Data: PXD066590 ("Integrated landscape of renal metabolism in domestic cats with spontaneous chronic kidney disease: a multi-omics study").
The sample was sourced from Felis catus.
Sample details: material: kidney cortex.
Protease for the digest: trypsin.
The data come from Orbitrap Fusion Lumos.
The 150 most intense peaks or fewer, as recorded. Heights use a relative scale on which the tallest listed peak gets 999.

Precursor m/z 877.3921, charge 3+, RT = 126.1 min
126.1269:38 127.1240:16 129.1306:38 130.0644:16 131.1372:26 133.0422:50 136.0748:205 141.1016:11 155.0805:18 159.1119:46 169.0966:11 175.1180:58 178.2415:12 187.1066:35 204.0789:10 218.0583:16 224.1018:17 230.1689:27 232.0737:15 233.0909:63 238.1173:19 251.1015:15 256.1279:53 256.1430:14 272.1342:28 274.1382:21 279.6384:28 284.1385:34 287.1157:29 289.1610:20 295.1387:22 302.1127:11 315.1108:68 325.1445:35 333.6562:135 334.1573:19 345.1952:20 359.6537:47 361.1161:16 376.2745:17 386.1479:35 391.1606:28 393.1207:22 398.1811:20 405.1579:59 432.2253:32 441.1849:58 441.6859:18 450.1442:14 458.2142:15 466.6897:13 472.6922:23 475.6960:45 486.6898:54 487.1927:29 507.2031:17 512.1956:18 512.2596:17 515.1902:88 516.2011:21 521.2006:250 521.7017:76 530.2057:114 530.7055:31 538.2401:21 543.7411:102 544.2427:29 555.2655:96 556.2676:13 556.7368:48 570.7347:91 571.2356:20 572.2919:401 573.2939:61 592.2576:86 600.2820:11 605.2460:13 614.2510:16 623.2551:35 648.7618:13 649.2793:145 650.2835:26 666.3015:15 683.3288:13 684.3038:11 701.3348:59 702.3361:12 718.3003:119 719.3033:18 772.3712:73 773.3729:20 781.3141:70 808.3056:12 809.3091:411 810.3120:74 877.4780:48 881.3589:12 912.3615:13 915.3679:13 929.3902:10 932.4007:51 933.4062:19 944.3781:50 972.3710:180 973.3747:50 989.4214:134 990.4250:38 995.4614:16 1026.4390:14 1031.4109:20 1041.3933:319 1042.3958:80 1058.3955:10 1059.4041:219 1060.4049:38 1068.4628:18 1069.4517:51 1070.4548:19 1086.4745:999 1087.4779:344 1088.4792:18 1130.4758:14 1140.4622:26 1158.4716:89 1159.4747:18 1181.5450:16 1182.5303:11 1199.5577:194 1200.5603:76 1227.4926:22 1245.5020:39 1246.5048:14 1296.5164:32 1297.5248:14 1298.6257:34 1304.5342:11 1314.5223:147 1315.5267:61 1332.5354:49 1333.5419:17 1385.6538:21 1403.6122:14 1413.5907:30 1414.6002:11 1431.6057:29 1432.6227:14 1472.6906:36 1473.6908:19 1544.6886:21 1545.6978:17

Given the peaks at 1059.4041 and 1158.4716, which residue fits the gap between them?
The match is valine (V): gap 99.0675, residue mass 99.0684.

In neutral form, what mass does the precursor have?
The calculation (m/z − 1.00728) × 3 returns 2629.154 Da.

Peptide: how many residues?
Residue count: 21.

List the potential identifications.
[TMT6plex]-DSC[Carbamidomethyl]GC[Carbamidomethyl]YSVSSVLPGC[Carbamidomethyl]AEPWNR
Chance of being right: 0.99

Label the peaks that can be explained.
ion	m/z
y1 +R	175.1180
y2 +N	289.1610
y4 +PW	572.2919
y5 +E	701.3348
y6 +A	772.3712
y7 +C[Carbamidomethyl]	932.4007
y8 +G	989.4214
y9 +P	1086.4745
y9²⁺	543.7411
y10 +L	1199.5577
y10²⁺	600.2820
y11 +V	1298.6257
y12 +S	1385.6538
y13 +S	1472.6906
b1 +[TMT6plex]-D	345.1952
b2 +S	432.2253
b3 +C[Carbamidomethyl]	592.2576
b4 +G	649.2793
b5 +C[Carbamidomethyl]	809.3091
b6 +Y	972.3710
b7 +S	1059.4041
b8 +V	1158.4716
b9 +S	1245.5020
b10 +S	1332.5354
b11 +V	1431.6057
b12 +L	1544.6886
y2-NH3	272.1342
y3-NH3	458.2142
y4-NH3	555.2655
y5-H2O	683.3288
y5-NH3	684.3038
y7-NH3	915.3679
y9-H2O	1068.4628
y9-NH3	1069.4517
y10-H2O	1181.5450
y10-NH3	1182.5303
b7-H2O	1041.3933
b8-H2O	1140.4622
b9-H2O	1227.4926
b10-H2O	1314.5223
b11-H2O	1413.5907
a5	781.3141
a6	944.3781
a7	1031.4109
a8	1130.4758
a10	1304.5342
a11	1403.6122
int. PG	155.0805
int. SV-CO	159.1119
int. SV-H2O	169.0966
int. SV	187.1066
int. C[Carbamidomethyl]A-CO	204.0789
int. C[Carbamidomethyl]G	218.0583
int. C[Carbamidomethyl]A	232.0737
int. YS-H2O	233.0909
int. YS	251.1015
int. SVS-H2O	256.1279
int. PW-CO	256.1430
int. SVS	274.1382
int. PW	284.1385
int. PGC[Carbamidomethyl]	315.1108
int. C[Carbamidomethyl]AE	361.1161
int. PGC[Carbamidomethyl]A	386.1479
int. PWN	398.1811
int. PGC[Carbamidomethyl]AE	515.1902
immonium C(cam)	133.0422
immonium Y	136.0748
tag ion	230.1689
tag reporter	126.1269
tag reporter	127.1240
tag reporter	129.1306
tag reporter	131.1372
y9²⁺+i	544.2427
y4-NH3+i	556.2676
y4+i	573.2939
b4+i	650.2835
y5+i	702.3361
y6+i	773.3729
b5+i	810.3120
y7+i	933.4062
b6+i	973.3747
y8+i	990.4250
b7-H2O+i	1042.3958
b7+i	1060.4049
y9-NH3+i	1070.4548
y9+i	1087.4779
y9+2i	1088.4792
b8+i	1159.4747
y10+i	1200.5603
b9+i	1246.5048
b10-H2O+i	1315.5267
b10+i	1333.5419
b11-H2O+i	1414.6002
y13+i	1473.6908
b12+i	1545.6978

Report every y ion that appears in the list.
y1, y2, y4, y5, y6, y7, y8, y9, y10, y11, y12 and y13.

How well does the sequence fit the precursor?
With a calculated m/z of 877.3927, the error comes to -0.7 ppm.

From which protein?
IgA constant region (A0A291NGR8), residues 209 to 229; number of other genes with the same peptide: 20.

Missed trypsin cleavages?
Count: 0.